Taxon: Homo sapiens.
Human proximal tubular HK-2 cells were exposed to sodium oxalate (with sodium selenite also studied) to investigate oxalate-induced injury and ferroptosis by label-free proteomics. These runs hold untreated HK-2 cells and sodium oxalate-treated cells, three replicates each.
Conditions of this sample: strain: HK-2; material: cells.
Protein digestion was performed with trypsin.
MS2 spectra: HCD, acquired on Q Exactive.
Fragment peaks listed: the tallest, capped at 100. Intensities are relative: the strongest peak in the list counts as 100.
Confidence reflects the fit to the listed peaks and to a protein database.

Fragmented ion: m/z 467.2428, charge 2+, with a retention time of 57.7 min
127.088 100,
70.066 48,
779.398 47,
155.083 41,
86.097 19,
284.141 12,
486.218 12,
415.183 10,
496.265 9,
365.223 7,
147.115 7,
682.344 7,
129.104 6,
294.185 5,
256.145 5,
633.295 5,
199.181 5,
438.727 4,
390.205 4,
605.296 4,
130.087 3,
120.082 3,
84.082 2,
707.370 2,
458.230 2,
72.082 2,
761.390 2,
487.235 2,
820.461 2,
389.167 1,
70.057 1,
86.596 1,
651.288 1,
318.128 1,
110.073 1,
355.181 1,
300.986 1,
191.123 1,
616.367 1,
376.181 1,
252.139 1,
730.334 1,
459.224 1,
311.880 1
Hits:
- GPPWMAFK | very high
Chemical formula: C46H64N10O9S
Monoisotopic mass: 932.4578 Da
Error: +14.1 ppm
Explained intensity: 83%
Bond coverage: 7 of 7
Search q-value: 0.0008
Source protein: Cell surface glycoprotein MUC18 (MCAM, P43121)
Neutral mass: 932.471 Da
Peptide ends: one end was not made by the enzyme
Order not shown by the fragments: none
Ion assignments: 70.066 [immonium P], 84.082 [immonium K-NH3], 120.082 [immonium F], 127.088 [a2], 129.104 [y1-H2O], 130.087 [y1-NH3], 147.115 [y1], 155.083 [b2], 252.139 [b3], 284.141 [int. PW], 294.185 [y2], 318.128 [int. WM], 365.223 [y3], 389.167 [int. WMA], 390.205 [y6^2], 415.183 [int. PWM], 438.727 [y7^2], 458.230 [precursor-H2O^2], 496.265 [y4], 633.295 [int. PWMAF], 682.344 [y5], 779.398 [y6]